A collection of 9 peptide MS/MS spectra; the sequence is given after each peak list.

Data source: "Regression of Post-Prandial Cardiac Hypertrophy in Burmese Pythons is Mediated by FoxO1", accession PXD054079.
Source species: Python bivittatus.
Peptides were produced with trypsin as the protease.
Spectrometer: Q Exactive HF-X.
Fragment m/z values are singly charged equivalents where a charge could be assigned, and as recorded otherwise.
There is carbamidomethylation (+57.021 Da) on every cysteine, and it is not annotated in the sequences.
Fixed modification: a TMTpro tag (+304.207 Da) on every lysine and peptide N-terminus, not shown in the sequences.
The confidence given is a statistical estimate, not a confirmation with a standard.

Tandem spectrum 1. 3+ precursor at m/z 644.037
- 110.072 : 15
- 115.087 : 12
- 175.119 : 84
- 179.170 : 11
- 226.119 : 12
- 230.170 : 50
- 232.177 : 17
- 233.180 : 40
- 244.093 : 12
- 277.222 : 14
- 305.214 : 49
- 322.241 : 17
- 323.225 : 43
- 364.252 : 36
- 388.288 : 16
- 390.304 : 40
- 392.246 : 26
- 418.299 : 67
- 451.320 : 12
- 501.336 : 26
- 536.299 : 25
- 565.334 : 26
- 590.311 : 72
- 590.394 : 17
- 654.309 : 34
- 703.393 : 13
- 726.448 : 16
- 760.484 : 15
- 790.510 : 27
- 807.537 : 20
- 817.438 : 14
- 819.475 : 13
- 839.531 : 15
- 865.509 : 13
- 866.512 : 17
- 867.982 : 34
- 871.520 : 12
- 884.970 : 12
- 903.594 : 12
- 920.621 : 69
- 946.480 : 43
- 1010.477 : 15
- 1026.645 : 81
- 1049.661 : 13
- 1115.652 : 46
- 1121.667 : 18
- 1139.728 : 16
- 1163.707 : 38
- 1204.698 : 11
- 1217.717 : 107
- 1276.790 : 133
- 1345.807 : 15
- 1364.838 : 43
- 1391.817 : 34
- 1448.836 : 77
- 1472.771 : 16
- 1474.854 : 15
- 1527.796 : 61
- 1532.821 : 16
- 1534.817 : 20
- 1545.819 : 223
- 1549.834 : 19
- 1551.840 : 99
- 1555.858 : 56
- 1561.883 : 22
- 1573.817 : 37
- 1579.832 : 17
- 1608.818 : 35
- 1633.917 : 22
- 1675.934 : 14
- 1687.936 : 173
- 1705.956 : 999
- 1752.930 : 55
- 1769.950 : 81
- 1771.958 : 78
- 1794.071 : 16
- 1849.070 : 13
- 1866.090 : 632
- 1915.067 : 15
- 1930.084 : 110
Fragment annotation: y1 175.119 | y4 807.537 | y5 920.621 | y6 1049.661 | y7 1163.707 | y8 1276.790 | y9 1391.817 | b1 392.246 | b3 654.309 | b6 1010.477 | y2-NH3 590.394 | y4-NH3 790.510 | y5-NH3 903.594 | y10-CH4SO 1474.854 | b3-CH4SO 590.311 | b4-CH4SO 703.393 | b5-CH4SO 817.438 | b6-CH4SO 946.480 | a1 364.252 | p 1930.084 | whole tag 305.214
Best candidate: SM(+15.99)DLNELSLKR (prob. 90%)
Matched intensity: 19%

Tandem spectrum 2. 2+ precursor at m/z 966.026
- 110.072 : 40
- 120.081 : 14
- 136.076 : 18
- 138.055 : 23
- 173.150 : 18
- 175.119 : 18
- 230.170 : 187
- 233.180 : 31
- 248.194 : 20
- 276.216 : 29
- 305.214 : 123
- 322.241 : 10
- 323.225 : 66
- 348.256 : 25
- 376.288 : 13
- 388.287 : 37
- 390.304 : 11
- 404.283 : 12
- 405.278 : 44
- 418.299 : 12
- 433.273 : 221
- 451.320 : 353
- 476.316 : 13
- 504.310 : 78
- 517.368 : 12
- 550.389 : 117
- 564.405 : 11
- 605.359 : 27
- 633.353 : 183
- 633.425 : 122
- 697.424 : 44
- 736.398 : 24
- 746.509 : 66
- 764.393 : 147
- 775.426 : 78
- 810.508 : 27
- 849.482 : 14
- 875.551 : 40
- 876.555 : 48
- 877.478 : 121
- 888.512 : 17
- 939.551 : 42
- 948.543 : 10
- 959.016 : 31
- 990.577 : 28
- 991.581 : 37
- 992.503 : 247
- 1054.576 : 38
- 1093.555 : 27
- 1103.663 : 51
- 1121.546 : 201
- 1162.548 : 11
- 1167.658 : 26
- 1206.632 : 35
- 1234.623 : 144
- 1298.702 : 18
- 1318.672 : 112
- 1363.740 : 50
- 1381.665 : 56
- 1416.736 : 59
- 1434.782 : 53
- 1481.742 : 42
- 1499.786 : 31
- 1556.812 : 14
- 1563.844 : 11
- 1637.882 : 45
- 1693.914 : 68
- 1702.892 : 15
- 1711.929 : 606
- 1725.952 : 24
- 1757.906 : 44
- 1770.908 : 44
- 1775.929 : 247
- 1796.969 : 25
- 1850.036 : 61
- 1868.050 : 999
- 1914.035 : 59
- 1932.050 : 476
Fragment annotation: y1 451.320 | y2 550.389 | y3 697.424 | y4 810.508 | y5 939.551 | y6 1054.576 | y7 1167.658 | y8 1298.702 | b1 433.273 | b2 504.310 | b3 633.353 | b4 764.393 | b5 877.478 | b6 992.503 | b7 1121.546 | b8 1234.623 | b9 1381.665 | y3-CH4SO 633.425 | y4-CH4SO 746.509 | y5-CH4SO 875.551 | y6-CH4SO 990.577 | y7-CH4SO 1103.663 | y9-CH4SO 1363.740 | y10-CH4SO 1434.782 | y10-NH3 1481.742 | b10-CH4SO 1416.736 | a1 405.278 | a2 476.316 | a3 605.359 | a4 736.398 | a5 849.482 | a7 1093.555 | a8 1206.632 | whole tag 305.214
Best candidate: QAEMLDELM(+15.99)VK (prob. 99%)
Matched intensity: 44%

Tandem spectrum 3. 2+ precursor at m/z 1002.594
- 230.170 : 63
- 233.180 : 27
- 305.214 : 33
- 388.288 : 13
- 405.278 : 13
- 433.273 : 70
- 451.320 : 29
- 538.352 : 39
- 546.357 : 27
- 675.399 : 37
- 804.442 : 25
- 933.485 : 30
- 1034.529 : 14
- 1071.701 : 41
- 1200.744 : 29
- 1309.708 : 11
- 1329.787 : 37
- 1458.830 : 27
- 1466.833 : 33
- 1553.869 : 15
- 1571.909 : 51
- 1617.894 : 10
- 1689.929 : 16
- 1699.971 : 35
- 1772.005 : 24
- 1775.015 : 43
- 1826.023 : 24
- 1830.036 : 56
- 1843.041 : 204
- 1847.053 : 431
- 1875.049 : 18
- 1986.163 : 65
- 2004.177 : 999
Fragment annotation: y1 451.320 | y2 538.352 | y4 1071.701 | y5 1200.744 | y6 1329.787 | y7 1458.830 | y8 1571.909 | b1 433.273 | b2 546.357 | b3 675.399 | b4 804.442 | b5 933.485 | b6 1034.529 | b7 1466.833 | b8 1553.869 | a1 405.278 | p 2004.177 | whole tag 305.214
Best candidate: QLEEETKSK (prob. 99%)
Matched intensity: 60%

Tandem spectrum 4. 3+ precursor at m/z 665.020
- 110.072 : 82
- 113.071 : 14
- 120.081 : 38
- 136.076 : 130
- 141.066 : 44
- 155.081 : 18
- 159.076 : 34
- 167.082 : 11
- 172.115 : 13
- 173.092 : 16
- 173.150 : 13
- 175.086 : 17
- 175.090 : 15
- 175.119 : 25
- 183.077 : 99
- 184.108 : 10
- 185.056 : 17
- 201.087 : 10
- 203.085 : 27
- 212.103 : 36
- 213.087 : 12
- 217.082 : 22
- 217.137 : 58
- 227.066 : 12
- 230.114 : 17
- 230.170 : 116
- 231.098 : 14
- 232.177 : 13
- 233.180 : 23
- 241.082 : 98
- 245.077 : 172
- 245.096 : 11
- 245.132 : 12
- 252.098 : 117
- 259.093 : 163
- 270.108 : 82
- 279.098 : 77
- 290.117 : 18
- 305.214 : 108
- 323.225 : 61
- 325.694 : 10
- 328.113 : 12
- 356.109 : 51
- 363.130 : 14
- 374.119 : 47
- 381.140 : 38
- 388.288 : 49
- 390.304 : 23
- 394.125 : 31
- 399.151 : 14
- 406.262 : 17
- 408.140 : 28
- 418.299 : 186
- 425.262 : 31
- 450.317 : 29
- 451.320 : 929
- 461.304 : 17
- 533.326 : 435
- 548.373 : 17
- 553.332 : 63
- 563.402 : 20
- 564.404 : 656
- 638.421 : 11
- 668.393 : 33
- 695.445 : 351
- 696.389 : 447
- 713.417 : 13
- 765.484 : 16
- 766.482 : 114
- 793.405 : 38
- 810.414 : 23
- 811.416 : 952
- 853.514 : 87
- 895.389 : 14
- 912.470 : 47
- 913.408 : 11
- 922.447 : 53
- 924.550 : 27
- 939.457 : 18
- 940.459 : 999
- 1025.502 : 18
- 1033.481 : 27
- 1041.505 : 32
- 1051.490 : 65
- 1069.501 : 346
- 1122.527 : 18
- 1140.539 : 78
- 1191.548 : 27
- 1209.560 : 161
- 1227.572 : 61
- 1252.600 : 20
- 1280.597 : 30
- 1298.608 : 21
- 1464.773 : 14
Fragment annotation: y1 451.320 | y2 564.404 | y3 695.445 | y4 766.482 | y5 853.514 | y6 924.550 | b1 418.299 | b2 533.326 | b3 696.389 | b4 811.416 | b5 940.459 | b6 1069.501 | b7 1140.539 | b8 1227.572 | b9 1298.608 | b4-H2O 793.405 | b5-H2O 922.447 | b6-H2O 1051.490 | b7-H2O 1122.527 | b8-H2O 1209.560 | b9-H2O 1280.597 | a1 390.304 | a3 668.393 | a5 912.470 | a6 1041.505 | int AS-H2O 141.066 | int AS 159.076 | int EA-CO 173.092 | int AM-CO 175.090 | int EA-H2O 183.077 | int EA 201.087 | int AM 203.085 | int ASA-H2O 212.103 | int DE-CO 217.082 | int ML-CO 217.137 | int DE-H2O 227.066 | int ASA 230.114 | int EE-CO 231.098 | int EE-H2O 241.082 | int DE 245.077 | int ML 245.132 | int EE 259.093 | int DY 279.098 | int SAM 290.117 | int DEE-H2O 356.109 | int DEE 374.119 | int DYD 394.125 | int YDE 408.140 | imm(Y) 136.076 | whole tag 305.214
Best candidate: LDYDEEASAMLK (prob. 99%)
Matched intensity: 86%

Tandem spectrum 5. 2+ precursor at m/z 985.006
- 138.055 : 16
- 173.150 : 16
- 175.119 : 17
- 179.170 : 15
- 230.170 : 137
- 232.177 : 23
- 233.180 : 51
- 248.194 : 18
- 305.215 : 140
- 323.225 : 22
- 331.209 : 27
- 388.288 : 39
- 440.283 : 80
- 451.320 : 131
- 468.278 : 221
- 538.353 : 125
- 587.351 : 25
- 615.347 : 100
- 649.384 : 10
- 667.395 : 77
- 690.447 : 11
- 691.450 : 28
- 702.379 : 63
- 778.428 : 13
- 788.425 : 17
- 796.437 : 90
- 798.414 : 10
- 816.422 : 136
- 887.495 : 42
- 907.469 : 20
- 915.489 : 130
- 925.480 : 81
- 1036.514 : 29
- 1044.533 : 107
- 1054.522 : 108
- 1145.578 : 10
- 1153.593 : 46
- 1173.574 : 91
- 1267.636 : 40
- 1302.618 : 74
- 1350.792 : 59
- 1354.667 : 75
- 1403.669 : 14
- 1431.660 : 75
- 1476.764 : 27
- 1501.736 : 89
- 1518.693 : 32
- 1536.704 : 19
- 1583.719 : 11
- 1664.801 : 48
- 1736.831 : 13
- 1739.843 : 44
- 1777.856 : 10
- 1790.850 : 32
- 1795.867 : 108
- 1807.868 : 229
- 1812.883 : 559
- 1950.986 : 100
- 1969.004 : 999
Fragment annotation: y1 451.320 | y2 538.353 | y3 667.395 | y4 796.437 | y5 925.480 | y6 1054.522 | y7 1153.593 | y8 1267.636 | y9 1354.667 | y10 1501.736 | b1 468.278 | b2 615.347 | b3 702.379 | b4 816.422 | b5 915.489 | b6 1044.533 | b7 1173.574 | b8 1302.618 | b9 1431.660 | b10 1518.693 | y3-H2O 649.384 | y4-H2O 778.428 | y5-H2O 907.469 | y6-H2O 1036.514 | b4-H2O 798.414 | a1 440.283 | a2 587.351 | a4 788.425 | a5 887.495 | a7 1145.578 | a9 1403.669 | p 1969.004 | whole tag 305.215
Best candidate: YFSNVEEEESK (prob. 99%)
Matched intensity: 66%

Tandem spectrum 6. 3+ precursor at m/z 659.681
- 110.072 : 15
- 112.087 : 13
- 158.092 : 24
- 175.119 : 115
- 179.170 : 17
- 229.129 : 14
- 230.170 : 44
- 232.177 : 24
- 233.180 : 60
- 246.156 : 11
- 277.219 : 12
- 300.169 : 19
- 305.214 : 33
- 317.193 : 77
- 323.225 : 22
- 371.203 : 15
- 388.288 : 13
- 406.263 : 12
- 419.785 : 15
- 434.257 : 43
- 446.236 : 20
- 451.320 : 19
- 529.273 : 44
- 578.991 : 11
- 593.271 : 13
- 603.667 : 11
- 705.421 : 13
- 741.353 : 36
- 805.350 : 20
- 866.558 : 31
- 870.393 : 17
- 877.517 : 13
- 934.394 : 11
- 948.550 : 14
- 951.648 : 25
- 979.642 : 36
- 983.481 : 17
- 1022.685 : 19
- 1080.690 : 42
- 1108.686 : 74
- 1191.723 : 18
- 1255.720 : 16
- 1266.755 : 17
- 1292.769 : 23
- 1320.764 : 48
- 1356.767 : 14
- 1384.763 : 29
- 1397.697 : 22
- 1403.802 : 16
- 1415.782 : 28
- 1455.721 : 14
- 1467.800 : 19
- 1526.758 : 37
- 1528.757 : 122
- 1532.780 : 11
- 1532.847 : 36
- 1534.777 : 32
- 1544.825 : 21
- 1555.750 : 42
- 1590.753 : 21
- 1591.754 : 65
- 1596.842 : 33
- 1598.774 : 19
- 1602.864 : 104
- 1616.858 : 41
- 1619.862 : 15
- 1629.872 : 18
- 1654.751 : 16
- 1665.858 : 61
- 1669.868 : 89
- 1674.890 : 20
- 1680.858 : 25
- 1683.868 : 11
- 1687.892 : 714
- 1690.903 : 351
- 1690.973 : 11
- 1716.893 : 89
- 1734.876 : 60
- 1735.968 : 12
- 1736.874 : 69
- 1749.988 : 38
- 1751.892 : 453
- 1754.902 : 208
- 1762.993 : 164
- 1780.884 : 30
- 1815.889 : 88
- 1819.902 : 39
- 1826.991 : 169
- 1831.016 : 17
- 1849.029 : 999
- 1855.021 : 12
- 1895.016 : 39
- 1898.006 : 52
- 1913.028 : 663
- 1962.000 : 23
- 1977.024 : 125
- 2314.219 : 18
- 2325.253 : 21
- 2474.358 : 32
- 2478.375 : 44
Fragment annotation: y1 175.119 | y2 246.156 | y3 317.193 | y4 446.236 | y5 593.271 | b1 434.257 | b2 866.558 | b3 979.642 | b4 1108.686 | b5 1255.720 | b6 1384.763 | y1-NH3 158.092 | y2-NH3 229.129 | y3-NH3 300.169 | y5-CH4SO 529.273 | y7-CH4SO 805.350 | y8-CH4SO 934.394 | y10-NH3 1526.758 | b5-CH4SO 1191.723 | b6-CH4SO 1320.764 | b7-CH4SO 1467.800 | b8-CH4SO 1596.842 | a1 406.263 | a3 951.648 | a4 1080.690 | a6 1356.767 | p 1977.024 | imm(R-NH3) 112.087 | whole tag 305.214
Best candidate: EKLEM(+15.99)EM(+15.99)EAAR (prob. 90%)
Matched intensity: 15%

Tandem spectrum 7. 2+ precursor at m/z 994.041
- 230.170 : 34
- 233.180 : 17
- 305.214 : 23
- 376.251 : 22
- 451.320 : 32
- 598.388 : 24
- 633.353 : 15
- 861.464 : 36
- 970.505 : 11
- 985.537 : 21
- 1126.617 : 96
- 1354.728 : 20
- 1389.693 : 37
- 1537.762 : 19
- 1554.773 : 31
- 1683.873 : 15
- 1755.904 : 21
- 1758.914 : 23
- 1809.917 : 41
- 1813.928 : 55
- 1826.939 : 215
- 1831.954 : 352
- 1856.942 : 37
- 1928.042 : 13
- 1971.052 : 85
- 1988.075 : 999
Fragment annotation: y1 451.320 | y2 598.388 | y6 1126.617 | y8 1354.728 | b1 376.251 | b3 633.353 | b5 861.464 | b9 1389.693 | whole tag 305.214
Best candidate: AQEIDRENEFK (prob. 90%)
Matched intensity: 13%

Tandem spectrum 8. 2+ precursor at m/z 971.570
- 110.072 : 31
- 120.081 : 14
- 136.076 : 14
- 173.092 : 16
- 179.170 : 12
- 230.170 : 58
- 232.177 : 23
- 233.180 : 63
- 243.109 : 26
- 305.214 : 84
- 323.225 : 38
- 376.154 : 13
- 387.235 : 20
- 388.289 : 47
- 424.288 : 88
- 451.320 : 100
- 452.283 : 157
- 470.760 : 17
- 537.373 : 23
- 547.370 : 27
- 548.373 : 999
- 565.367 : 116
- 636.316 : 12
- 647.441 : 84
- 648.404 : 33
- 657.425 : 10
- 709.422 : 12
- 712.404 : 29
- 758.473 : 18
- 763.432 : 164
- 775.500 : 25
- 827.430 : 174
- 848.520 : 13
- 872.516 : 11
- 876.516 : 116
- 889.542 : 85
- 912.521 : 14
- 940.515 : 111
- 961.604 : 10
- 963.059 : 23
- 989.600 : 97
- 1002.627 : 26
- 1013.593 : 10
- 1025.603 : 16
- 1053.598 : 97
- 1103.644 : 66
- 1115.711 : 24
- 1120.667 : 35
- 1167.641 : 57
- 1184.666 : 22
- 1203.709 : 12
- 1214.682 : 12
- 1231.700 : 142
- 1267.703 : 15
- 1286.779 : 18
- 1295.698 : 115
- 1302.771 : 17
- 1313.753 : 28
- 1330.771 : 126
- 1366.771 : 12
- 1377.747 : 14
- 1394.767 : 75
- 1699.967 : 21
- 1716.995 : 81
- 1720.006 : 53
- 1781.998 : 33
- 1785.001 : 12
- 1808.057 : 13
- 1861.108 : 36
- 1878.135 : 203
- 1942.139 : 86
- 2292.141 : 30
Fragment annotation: y1 451.320 | y2 548.373 | y3 647.441 | y4 775.500 | y5 889.542 | y6 1002.627 | y7 1115.711 | b1 452.283 | b2 565.367 | b3 712.404 | b4 827.430 | b5 940.515 | b6 1053.598 | b7 1167.641 | b8 1295.698 | b9 1394.767 | y4-NH3 758.473 | y5-NH3 872.516 | b3-CH4SO 648.404 | b4-CH4SO 763.432 | b5-CH4SO 876.516 | b6-CH4SO 989.600 | b7-CH4SO 1103.644 | b8-CH4SO 1231.700 | b9-CH4SO 1330.771 | a1 424.288 | a2 537.373 | a5 912.521 | a6 1025.603 | a8 1267.703 | a9 1366.771 | p-NH3++ 963.059 | p 1942.139 | int NQ 243.109 | int LM(+15.99)D 376.154 | imm(F) 120.081 | whole tag 305.214
Best candidate: FLM(+15.99)DLINQVPK (prob. 99%)
Matched intensity: 76%

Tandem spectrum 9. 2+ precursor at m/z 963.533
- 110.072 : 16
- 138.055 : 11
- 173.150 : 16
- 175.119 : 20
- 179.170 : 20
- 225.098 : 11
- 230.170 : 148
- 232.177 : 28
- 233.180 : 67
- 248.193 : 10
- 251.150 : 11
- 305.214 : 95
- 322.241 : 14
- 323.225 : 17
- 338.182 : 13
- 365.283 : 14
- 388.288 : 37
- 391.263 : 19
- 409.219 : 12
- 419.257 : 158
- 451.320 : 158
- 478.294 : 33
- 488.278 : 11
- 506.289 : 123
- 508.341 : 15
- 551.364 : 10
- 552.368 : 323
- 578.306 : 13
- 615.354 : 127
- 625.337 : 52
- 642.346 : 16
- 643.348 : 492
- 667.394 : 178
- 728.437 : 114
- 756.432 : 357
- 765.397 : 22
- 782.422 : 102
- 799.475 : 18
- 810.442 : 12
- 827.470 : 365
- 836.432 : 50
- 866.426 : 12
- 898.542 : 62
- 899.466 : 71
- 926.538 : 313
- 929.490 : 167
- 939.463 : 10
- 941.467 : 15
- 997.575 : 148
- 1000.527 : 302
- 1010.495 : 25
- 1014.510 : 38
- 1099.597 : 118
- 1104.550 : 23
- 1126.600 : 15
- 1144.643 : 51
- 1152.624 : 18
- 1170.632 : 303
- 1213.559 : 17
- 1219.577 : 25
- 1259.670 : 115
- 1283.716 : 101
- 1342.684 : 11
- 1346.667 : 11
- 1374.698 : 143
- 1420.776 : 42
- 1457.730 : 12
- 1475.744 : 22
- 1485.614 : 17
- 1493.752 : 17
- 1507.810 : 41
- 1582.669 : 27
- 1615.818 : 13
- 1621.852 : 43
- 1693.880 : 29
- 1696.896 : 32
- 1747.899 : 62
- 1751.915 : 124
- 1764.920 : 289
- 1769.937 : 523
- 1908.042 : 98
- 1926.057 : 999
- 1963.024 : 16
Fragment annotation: y1 451.320 | y2 552.368 | y3 667.394 | y4 782.422 | y5 929.490 | y6 1000.527 | y7 1099.597 | y8 1170.632 | y9 1283.716 | y10 1420.776 | y11 1507.810 | b1 419.257 | b2 506.289 | b3 643.348 | b4 756.432 | b5 827.470 | b6 926.538 | b7 997.575 | b8 1144.643 | b9 1259.670 | b10 1374.698 | b11 1475.744 | y4-NH3 765.397 | y8-H2O 1152.624 | b2-H2O 488.278 | b3-H2O 625.337 | b5-NH3 810.442 | b11-H2O 1457.730 | a1 391.263 | a2 478.294 | a3 615.354 | a4 728.437 | a5 799.475 | a6 898.542 | p 1926.057 | int SH 225.098 | int HI 251.150 | int SHI 338.182 | int SHIA 409.219 | imm(H) 110.072 | whole tag 305.214
Best candidate: NSHIAVAFDDTK (prob. 99%)
Matched intensity: 74%